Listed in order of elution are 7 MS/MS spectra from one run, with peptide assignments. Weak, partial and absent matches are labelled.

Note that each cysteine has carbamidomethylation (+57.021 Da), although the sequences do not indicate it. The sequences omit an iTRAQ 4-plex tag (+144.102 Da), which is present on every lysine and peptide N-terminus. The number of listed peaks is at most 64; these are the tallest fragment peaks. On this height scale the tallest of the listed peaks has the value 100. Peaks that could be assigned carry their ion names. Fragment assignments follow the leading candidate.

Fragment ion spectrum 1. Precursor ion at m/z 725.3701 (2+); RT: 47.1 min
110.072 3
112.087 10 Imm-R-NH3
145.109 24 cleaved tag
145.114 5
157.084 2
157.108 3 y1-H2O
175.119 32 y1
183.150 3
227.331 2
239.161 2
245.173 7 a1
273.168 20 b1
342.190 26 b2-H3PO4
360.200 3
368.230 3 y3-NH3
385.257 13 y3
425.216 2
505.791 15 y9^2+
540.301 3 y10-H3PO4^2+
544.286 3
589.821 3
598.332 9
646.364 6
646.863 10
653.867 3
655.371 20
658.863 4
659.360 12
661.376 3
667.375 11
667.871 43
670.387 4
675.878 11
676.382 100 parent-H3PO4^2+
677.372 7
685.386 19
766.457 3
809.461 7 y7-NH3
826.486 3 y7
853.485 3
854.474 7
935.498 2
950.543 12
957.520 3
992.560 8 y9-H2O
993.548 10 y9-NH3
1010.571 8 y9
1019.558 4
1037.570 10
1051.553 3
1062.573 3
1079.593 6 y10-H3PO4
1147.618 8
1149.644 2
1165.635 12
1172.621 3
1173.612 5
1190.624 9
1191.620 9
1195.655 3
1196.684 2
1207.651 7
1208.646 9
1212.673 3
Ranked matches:
* QS(ph)PSPSTRPIR, probability 98%
Stretches of unproven order: P3-S4, P5-R8, P9-I10

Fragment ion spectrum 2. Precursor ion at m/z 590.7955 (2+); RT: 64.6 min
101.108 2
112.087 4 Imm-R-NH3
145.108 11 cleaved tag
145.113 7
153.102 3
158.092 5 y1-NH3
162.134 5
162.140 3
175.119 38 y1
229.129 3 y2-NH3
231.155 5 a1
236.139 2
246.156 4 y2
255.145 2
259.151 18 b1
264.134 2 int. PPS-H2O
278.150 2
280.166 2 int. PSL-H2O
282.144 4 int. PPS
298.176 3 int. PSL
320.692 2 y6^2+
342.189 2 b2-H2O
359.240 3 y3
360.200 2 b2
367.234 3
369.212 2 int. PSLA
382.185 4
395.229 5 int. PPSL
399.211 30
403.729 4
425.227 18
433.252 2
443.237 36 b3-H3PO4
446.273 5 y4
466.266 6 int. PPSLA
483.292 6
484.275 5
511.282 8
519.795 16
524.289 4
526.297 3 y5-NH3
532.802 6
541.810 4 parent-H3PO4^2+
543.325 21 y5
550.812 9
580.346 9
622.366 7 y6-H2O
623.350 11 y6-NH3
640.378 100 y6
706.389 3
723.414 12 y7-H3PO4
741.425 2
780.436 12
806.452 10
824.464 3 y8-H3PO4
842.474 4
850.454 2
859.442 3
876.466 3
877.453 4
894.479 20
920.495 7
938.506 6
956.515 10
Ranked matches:
* NTT(ph)PPSLAR, probability 95%
Stretches of unproven order: none

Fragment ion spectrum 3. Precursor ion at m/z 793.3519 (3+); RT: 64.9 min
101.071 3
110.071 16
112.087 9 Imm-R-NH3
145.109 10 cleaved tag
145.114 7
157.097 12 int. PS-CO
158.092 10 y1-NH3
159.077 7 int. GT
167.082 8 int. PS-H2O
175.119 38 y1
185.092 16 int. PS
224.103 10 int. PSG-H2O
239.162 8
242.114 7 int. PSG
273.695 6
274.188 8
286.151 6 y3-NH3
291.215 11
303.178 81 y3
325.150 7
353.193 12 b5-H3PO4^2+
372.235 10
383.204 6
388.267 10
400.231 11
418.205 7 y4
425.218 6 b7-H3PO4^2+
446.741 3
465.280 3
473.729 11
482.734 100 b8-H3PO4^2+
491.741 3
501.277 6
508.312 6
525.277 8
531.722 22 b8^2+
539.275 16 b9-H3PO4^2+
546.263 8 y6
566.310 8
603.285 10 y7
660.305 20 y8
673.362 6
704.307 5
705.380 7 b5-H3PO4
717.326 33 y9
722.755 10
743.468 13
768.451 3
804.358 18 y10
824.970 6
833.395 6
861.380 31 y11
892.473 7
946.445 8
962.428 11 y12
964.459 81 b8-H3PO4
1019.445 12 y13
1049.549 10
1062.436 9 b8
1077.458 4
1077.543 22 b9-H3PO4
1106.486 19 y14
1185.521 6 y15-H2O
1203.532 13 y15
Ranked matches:
* TRAYS(ph)GSDLPSGTGSGGGGADGAR, probability 65%
* T(ph)RAYSGSDLPSGTGSGGGGADGAR, probability 30%

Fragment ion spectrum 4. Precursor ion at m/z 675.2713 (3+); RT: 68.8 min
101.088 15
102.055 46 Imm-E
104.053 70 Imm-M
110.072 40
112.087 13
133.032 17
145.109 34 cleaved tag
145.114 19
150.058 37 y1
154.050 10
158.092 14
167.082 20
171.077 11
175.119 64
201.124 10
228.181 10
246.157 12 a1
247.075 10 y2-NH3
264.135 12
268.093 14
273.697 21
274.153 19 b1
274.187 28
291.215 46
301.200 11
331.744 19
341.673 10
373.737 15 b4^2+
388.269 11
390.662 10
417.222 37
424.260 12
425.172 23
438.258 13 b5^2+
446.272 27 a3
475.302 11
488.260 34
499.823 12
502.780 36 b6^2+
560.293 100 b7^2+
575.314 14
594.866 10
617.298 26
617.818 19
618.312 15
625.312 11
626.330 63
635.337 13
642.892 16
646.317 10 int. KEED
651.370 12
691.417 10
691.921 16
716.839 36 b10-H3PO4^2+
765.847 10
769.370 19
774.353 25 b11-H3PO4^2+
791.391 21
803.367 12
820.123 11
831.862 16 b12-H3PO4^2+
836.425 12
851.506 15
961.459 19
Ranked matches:
* ESLKEEDES(ph)DDDNM, probability 99%
Stretches of unproven order: S2-K4, E8-N13

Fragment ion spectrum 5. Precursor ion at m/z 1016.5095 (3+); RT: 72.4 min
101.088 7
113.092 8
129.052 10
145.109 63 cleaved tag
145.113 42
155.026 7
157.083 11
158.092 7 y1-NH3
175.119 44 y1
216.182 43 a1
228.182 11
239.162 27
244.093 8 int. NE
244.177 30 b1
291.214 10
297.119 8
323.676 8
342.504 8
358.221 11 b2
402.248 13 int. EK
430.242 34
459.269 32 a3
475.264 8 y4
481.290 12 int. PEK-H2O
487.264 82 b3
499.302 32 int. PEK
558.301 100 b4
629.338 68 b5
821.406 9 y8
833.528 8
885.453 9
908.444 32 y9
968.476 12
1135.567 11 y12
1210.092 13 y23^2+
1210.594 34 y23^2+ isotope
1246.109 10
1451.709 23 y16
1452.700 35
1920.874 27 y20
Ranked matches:
* VNEAAPEKPQEDSGTAGGISSTSASVNR, probability 90%
Stretches of unproven order: P6-K8, P9-D12, S13-A16, G17-I19, S21-A24, S25-N27

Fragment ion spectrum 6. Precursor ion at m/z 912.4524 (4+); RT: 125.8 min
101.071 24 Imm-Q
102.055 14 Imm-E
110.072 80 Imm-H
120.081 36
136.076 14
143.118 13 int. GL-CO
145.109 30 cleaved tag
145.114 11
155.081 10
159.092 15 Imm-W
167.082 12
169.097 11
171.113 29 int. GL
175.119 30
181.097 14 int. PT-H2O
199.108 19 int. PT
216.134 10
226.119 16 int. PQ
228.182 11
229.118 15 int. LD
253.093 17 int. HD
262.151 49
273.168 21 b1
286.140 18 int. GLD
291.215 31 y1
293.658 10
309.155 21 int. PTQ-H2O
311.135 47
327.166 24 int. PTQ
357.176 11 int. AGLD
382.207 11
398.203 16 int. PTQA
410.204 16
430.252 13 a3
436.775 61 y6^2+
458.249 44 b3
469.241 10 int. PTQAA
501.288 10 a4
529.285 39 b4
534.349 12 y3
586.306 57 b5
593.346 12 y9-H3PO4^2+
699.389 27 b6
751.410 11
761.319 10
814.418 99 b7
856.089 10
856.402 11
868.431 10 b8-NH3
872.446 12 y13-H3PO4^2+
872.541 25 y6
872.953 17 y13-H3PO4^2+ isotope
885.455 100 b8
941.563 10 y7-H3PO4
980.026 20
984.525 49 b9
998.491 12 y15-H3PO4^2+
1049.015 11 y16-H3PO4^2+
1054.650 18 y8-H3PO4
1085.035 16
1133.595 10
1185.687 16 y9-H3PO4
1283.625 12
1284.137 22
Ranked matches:
* QGQAGLDAVPTQAATHDNEWEMLS(ph)PQLSRK, probability 90%
Stretches of unproven order: G2-Q3, P10-S24, P25-L27, S28-R29

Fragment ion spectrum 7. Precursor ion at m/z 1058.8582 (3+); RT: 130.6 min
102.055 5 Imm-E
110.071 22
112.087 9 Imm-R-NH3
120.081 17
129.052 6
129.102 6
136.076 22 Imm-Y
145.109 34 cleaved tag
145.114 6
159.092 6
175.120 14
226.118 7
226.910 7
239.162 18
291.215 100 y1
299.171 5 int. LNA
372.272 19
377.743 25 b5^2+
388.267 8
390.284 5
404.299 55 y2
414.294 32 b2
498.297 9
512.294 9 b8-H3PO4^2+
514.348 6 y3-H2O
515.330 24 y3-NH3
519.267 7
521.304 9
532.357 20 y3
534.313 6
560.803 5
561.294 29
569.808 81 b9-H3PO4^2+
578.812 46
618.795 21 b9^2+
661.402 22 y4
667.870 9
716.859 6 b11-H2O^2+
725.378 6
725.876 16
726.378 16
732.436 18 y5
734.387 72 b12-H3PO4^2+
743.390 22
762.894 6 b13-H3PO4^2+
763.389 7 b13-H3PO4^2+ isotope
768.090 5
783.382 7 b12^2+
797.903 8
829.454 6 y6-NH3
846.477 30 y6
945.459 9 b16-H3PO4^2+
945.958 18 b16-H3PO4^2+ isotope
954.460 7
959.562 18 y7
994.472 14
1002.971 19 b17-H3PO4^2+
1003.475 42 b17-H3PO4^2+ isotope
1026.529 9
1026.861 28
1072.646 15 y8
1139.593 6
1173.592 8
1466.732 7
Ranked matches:
* LRPSRS(ph)AEDLTDGSYDDILNAEQLK, probability 65%
* LRPSRSAEDLT(ph)DGSYDDILNAEQLK, probability 25%

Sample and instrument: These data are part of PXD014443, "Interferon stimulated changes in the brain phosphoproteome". Species: Mus musculus. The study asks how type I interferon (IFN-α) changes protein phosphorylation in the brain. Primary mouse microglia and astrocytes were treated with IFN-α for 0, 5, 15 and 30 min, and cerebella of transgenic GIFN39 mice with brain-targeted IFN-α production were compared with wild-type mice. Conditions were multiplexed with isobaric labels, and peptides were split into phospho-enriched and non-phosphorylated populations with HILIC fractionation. The protein sample was treated with trypsin for digestion. Tandem mass spectra were obtained on Q Exactive.